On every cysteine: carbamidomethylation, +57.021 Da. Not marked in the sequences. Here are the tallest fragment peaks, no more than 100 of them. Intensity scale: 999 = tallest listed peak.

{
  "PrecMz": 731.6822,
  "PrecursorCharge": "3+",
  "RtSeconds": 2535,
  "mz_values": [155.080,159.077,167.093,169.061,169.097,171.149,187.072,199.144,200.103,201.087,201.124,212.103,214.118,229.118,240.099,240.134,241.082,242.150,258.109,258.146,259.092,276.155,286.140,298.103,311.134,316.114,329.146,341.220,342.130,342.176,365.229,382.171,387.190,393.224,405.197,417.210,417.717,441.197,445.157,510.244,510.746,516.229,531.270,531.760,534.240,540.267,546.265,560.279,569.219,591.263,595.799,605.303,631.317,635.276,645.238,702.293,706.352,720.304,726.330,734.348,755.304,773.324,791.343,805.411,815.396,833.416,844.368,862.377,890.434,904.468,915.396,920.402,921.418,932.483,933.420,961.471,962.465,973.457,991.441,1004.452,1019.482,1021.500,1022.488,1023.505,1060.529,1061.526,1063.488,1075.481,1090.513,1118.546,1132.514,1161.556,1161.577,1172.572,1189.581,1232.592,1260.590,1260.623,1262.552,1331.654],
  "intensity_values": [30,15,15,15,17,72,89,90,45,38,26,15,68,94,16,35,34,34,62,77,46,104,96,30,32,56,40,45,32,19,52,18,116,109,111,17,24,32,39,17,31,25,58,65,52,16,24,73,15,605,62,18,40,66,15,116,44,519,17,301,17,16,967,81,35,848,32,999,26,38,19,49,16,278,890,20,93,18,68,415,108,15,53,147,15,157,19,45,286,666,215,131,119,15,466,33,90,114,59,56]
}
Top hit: VVGHPDEVVEGAAAAAEGEEEK
Confidence in the match: 99%
Mods: none
Matched intensity: 81%
Bonds covered: 17 of 21
Protein's organism: Sordaria macrospora
Observed mass: 2192.025 Da
Peak labels: 159.077 (int(EG-CO)); 169.061 (int(EG-H2O)); 171.149 (a2); 187.072 (int(EG)); 199.144 (b2); 200.103 (int(GAA)); 201.087 (int(AE)); 201.124 (int(EV-CO)); 214.118 (int(AAA)); 229.118 (int(EV)); 240.099 (int(EGA-H2O)); 241.082 (int(EE-H2O)); 258.109 (int(EGA)); 258.146 (y2-H2O); 259.092 (int(EE)); 276.155 (y2); 286.140 (int(VEG)); 298.103 (int(EGE-H2O)); 316.114 (int(EGE)); 329.146 (int(EGAA)); 342.130 (int(PDE)); 365.229 (a4); 387.190 (y3-H2O); 393.224 (b4); 405.197 (y3); 417.210 (b8 2+); 441.197 (int(PDEV)); 445.157 (int(EGEE)); 516.229 (y4-H2O); 531.270 (b10 2+); 534.240 (y4); 540.267 (int(PDEVV)); 591.263 (y5); 605.303 (b6); 702.293 (y6-H2O); 706.352 (a7); 720.304 (y6); 734.348 (b7); 773.324 (y7-H2O); 791.343 (y7); 833.416 (b8); 844.368 (y8-H2O); 862.377 (y8); 932.483 (b9); 933.420 (y9); 1004.452 (y10); 1061.526 (b10); 1075.481 (y11); 1118.546 (b11); 1132.514 (y12); 1189.581 (b12); 1260.623 (b13); 1331.654 (b14)

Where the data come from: organism=Sordaria macrospora. Conditions of this sample: strain: R19027 (wild type); genotype: wild type; genome: PRJNA391581; material: mycelium; time: 7 days; medium: BMM liquid medium; method: trypsin digestion, pH 8. The digest was prepared with trypsin.